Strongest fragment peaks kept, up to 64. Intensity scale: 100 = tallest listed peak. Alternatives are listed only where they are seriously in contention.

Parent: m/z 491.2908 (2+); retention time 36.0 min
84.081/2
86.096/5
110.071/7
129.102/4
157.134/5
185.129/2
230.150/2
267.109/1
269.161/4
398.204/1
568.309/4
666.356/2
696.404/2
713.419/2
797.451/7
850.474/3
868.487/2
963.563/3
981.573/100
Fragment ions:
269.161  y2 +HL
398.204  y3 +E
568.309  y5 +AV
696.404  y6 +K
797.451  y7 +T
185.129  b2 +AL
713.419  b7
850.474  b8 +H
157.134  a2
981.573  p
84.081  immonium K-NH3
86.096  immonium L/I
110.071  immonium H
Best hit: ALTKAVEHL
Assignment confidence: 90%
Close rivals: IAISAKEHI (10%)
Different peptides fit this precursor.
Mods: none
Calculated monoisotopic mass: 980.5655 Da
Share of listed intensity explained: 92%
Bond coverage: 6 of 8
Protein: Hemoglobin subunit alpha (HBA, P01966)
Location: 66-74
Measured neutral mass: 980.567 Da

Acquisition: Taxon: Homo sapiens. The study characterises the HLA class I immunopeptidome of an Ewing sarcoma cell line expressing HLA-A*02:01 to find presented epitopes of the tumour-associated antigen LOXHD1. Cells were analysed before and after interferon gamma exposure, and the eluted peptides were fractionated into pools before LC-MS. Conditions of this sample: run type: fraction series; strain: SK-N-MC expressing HLA-A*02:01; material: cells; health: Ewing sarcoma; treatment: untreated; extract: HLA class I peptides (bb7.2 immunoprecipitation); fraction: 6. Protease treatment was omitted before the peptides were measured. The data come from Orbitrap Fusion.